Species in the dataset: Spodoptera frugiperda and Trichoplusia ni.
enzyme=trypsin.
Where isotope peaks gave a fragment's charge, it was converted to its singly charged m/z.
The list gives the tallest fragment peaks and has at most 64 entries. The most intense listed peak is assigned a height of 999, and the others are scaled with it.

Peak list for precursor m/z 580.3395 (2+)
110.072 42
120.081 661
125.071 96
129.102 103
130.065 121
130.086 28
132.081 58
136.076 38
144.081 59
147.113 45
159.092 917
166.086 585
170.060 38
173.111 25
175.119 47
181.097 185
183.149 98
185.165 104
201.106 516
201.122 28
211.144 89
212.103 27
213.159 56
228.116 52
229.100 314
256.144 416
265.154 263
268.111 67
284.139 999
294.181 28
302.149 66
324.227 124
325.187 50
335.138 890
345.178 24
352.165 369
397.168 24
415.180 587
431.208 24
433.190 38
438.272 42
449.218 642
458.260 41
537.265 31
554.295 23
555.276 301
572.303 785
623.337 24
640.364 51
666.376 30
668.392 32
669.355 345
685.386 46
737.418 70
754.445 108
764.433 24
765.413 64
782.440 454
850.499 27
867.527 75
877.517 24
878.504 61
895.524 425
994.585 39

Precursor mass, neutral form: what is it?
Subtract 1.00728 from the m/z and multiply the result by 2: 1158.664 Da.

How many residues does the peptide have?
A total of 10 residues.

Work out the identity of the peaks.
y1+ +F 166.086
y2+ +V 265.154
b3+ +KTD 345.178
b4+ +L 458.260
b5+ +N 572.303
b6+ +P 669.355
b7+ +L 782.440
b8+ +L 895.524
b9+ +V 994.585
y6-NH3+ 685.386
b5-H2O+ 554.295
b5-NH3+ 555.276
b7-H2O+ 764.433
b7-NH3+ 765.413
b8-H2O+ 877.517
b8-NH3+ 878.504
a7+ 754.445
a8+ 867.527
internal PLL 324.227
internal LNP 325.187
internal LNPL 438.272
imm F 120.081

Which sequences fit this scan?
KTDLNPLLVF [99%]

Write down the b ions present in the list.
b3, b4, b5, b6, b7, b8 and b9.